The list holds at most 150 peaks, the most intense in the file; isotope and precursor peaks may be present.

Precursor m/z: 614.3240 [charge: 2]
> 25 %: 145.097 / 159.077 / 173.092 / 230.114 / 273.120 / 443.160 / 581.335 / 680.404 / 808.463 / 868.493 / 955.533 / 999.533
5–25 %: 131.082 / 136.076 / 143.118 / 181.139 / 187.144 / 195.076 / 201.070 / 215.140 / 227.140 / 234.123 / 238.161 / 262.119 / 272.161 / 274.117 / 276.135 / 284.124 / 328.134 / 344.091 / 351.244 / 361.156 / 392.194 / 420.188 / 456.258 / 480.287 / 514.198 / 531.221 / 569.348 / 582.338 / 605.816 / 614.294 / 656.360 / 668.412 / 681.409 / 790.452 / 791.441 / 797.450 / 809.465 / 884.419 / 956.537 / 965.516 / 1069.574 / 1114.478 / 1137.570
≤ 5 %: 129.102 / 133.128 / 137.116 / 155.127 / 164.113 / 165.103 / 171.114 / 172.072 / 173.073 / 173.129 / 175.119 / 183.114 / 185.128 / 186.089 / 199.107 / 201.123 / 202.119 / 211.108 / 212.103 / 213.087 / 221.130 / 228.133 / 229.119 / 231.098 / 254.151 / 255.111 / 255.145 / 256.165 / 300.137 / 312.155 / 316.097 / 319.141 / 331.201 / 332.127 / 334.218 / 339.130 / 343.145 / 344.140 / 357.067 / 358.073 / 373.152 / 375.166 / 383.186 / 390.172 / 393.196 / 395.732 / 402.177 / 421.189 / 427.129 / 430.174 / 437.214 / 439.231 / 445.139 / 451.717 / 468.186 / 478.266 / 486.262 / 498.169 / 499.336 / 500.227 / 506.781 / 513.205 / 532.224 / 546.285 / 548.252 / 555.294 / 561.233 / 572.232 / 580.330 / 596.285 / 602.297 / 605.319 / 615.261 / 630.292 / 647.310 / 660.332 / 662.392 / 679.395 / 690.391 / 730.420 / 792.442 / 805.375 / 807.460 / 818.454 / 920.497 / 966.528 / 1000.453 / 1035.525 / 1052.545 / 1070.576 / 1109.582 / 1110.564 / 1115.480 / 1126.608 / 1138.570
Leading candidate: TGNFQVTELGR[+6.0201]
Est. probability: 0.99
Modifications: a heavy SILAC label on R11
Elemental formula: C46[13C]6H84N16O18
Mass error: -1.3 ppm
Share of listed intensity explained: 50%
Bond coverage: 9 of 10
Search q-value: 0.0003
From protein: U5 small nuclear ribonucleoprotein 200 kDa helicase (SNRNP200, O75643)
Location: 976-986
Protein's organism: Homo sapiens
Precursor neutral mass: 1226.633 Da
Peaks accounted for: 131.082: a2 | 143.118: internal-LG-28 | 159.077: b2 | 164.113: y1-17 | 171.114: internal-LG | 172.072: internal-GN | 173.129: internal-VT-28 | 181.139: y1 | 183.114: internal-VT-18 | 201.123: internal-VT | 213.087: internal-TE-18 | 228.133: internal-QV | 231.098: internal-TE | 234.123: internal-NF-28 | 238.161: y2 | 255.111: b3-18 | 262.119: internal-NF | 273.120: b3 | 276.135: internal-FQ | 319.141: internal-GNF | 334.218: y3-17 | 351.244: y3 | 392.194: a4 | 393.196: a4 iso1 | 395.732: y7-18(2+) | 402.177: b4-18 | 420.188: b4 | 421.189: b4 iso1 | 478.266: y8(2+) | 480.287: y4 | 531.221: b5-17 | 532.224: b5-17 iso1 | 548.252: b5 | 555.294: y10-17(2+) | 581.335: y5 | 582.338: y5 iso1 | 605.319: parent-18(2+) | 605.816: parent-17(2+) | 630.292: b6-17 | 647.310: b6 | 662.392: y6-18 | 680.404: y6 | 681.409: y6 iso1 | 790.452: y7-18 | 791.441: y7-17 | 792.442: y7-17 iso1 | 808.463: y7 | 809.465: y7 iso1 | 955.533: y8 | 956.537: y8 iso1 | 1052.545: y9-17 | 1069.574: y9 | 1070.576: y9 iso1

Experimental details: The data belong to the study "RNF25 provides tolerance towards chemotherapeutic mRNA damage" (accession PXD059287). Derived from Homo sapiens. The peptides come from proteins digested with trypsin. The peptide ions were fragmented by HCD; the mass spectrometer was Q Exactive Plus.